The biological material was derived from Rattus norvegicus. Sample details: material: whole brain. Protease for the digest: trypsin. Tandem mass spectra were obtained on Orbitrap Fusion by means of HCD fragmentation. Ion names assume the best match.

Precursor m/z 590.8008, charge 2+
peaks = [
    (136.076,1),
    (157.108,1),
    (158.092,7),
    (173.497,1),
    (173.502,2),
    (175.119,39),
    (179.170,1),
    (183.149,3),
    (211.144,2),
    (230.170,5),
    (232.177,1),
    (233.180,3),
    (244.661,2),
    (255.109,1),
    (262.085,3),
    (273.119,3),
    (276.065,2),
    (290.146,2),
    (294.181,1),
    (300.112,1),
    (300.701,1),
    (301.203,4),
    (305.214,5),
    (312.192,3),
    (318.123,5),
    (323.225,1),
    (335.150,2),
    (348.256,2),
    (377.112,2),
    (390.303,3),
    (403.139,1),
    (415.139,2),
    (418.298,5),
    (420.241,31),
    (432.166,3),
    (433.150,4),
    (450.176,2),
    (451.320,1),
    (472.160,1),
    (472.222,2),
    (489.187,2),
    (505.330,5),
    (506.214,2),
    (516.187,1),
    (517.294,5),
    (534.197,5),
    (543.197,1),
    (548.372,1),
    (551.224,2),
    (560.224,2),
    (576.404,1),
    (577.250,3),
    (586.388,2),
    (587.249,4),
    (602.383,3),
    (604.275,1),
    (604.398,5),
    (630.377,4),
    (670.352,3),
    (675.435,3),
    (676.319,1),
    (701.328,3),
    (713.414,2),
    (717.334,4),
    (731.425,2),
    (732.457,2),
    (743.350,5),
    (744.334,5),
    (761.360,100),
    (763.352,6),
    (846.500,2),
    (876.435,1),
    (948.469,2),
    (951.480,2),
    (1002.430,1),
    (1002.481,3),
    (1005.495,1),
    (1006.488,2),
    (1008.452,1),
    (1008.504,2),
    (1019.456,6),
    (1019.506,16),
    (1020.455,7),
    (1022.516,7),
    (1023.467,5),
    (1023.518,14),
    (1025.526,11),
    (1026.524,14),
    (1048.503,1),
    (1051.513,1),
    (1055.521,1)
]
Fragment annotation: 761.360 = y6, 175.119 = y1, 420.241 = b1, 158.092 = y1-NH3, 744.334 = y6-NH3, 517.294 = b2, 305.214 = intact tag, 534.197 = y4-NH3, 743.350 = y6-H2O, 630.377 = b3, 433.150 = y3-NH3, 587.249 = internal-PLTC(+57.02)D, 312.192 = internal-PLT, 432.166 = y3-H2O, 262.085 = internal-TC(+57.02), 273.119 = y2-NH3, 183.149 = internal-PL-CO, 602.383 = a3, 290.146 = y2, 1006.488 = b6, 211.144 = internal-PL, 551.224 = y4, 713.414 = b4-H2O, 377.112 = internal-TC(+57.02)D, 472.222 = internal-PLTC(+57.02), 276.065 = internal-C(+57.02)D, 450.176 = y3, 731.425 = b4, 294.181 = internal-PLT-H2O, 157.108 = y1-H2O
Suggested sequence: (+304.21)-DPLTC(+57.02)DR
Estimated probability: 0.98
Other contenders: nothing close
Monoisotopic mass: 1179.5879 Da
Mass error: -0.7 ppm
Backbone bonds with an ion: 6 of 6
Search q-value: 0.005
From protein: C-Jun-amino-terminal kinase-interacting protein 3 (Mapk8ip3, E9PSK7)
Residues the ladder does not order: none